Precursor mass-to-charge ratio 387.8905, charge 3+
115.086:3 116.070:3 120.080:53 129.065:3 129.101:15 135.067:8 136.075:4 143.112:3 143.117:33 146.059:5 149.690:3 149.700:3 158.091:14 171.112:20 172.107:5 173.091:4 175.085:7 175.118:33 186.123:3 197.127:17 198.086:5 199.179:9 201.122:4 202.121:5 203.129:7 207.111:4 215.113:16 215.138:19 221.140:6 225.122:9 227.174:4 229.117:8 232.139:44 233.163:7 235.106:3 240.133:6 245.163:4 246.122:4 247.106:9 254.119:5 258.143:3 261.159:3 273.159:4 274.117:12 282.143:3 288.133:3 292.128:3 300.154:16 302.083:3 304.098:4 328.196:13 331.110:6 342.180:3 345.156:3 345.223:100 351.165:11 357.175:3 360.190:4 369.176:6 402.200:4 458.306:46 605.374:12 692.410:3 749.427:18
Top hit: AVEIGSFLLGR (99%)
Modifications: none | Elemental formula: C53H88N14O15 | Calculated mass: 1160.6554 Da | Explained intensity: 70% | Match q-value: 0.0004 | Residues the ladder does not order: A1-V2
Labelled peaks: immonium F = 120.080, a2 = 143.117, y1-NH3 = 158.091, b2 = 171.112, y1 = 175.118, int. LL-CO = 199.179, int. VE-CO = 201.122, int. SF-CO = 207.111, y2-NH3 = 215.113, int. LL = 227.174, int. VE = 229.117, y2 = 232.139, int. FL-CO = 233.163, int. SF = 235.106, int. IGS-H2O = 240.133, int. IGS = 258.143, int. FL = 261.159, int. GSF-H2O = 274.117, b3-H2O = 282.143, int. GSF = 292.128, b3 = 300.154, y3-NH3 = 328.196, y3 = 345.223, y4 = 458.306, y5 = 605.374, y6 = 692.410, y7 = 749.427

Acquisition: The digestion used trypsin. These are HCD spectra acquired on Orbitrap Fusion Lumos.